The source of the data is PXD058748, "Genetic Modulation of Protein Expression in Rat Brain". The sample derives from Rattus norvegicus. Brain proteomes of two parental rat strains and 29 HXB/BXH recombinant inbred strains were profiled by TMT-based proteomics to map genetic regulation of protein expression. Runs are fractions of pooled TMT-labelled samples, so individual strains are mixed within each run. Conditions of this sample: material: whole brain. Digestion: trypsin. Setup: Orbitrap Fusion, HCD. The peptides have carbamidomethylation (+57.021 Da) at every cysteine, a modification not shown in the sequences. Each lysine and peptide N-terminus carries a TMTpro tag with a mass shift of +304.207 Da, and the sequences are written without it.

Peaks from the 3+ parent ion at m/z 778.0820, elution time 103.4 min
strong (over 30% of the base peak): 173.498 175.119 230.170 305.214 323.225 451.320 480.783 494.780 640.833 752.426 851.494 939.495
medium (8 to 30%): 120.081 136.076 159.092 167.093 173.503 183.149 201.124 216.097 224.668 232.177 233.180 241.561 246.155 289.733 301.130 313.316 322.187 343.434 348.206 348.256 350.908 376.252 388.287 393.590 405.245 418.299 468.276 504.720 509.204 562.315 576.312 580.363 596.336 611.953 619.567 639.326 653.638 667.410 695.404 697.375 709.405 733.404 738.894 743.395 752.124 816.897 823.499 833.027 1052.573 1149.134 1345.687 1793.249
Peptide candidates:
1. YQVGVHYELTEEEK - near certain, 99%
Modifications: only the fixed ones; Formula: C93[13C]14H164N20[15N]4O33; Calculated monoisotopic mass: 2331.2244 Da; Error: -0.1 ppm; Cleavages seen: 12 of 13; Order not fixed by the main ion series: T10-E11
Labelled peaks: [(136.076, "immonium Y"), (301.130, "HY internal"), (305.214, "intact tag"), (451.320, "y1"), (468.276, "b1"), (494.780, "b6²⁺"), (576.312, "b7²⁺"), (580.363, "y2"), (596.336, "b2"), (640.833, "b8²⁺"), (667.410, "a3"), (695.404, "b3"), (697.375, "b9²⁺"), (709.405, "y3"), (738.894, "b10-H2O²⁺"), (752.426, "b4"), (823.499, "a5"), (851.494, "b5"), (939.495, "y5"), (1052.573, "y6")]